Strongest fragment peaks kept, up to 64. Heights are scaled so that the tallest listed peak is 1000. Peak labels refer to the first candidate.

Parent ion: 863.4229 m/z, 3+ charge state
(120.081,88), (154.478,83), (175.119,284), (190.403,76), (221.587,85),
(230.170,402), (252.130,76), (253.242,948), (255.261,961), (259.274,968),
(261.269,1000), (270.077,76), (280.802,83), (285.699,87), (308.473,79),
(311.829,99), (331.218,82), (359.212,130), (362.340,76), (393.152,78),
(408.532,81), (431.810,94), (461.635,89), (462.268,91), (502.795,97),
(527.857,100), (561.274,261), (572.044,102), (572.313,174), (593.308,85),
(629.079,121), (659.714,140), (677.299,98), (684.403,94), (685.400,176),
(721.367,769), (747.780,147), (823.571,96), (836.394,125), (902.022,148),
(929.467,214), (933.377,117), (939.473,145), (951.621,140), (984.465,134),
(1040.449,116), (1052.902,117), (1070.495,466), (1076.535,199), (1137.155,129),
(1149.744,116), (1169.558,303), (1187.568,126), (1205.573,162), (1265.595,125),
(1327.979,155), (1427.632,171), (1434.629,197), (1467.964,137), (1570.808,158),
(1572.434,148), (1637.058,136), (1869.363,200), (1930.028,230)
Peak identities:
721.367  y6
1070.495  y9
230.170  tag ion
1169.558  y10
175.119  y1
561.274  b3
359.212  b1
836.394  y7
462.268  y4
120.081  imm. F
593.308  y5
331.218  a1
Top candidate: (tmt)-ESDK(tmt)NEEEVSFDQMSSIR
Confidence in the match: very high, 99%
Molecular formula: C102[13C]8H176N26[15N]2O41S | Theoretical neutral mass: 2587.2478 Da | Explained intensity: 24% | Bond coverage: 9 of 17 | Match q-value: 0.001 | From protein: LIM zinc-binding domain-containing protein (MGAL_10B005440, A0A8B6GV25) | Location: 27-44

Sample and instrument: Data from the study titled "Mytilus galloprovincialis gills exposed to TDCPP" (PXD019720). In terms of species, the sample is from Mytilus galloprovincialis. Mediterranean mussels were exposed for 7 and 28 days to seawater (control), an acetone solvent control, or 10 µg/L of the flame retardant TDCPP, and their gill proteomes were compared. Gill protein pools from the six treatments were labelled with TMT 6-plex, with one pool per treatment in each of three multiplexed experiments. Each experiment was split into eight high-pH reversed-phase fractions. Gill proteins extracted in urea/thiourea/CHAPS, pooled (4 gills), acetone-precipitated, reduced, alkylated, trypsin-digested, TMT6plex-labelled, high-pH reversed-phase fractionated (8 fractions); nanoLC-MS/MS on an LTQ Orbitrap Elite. The protease used was trypsin. The peptides were measured on LTQ Orbitrap Elite.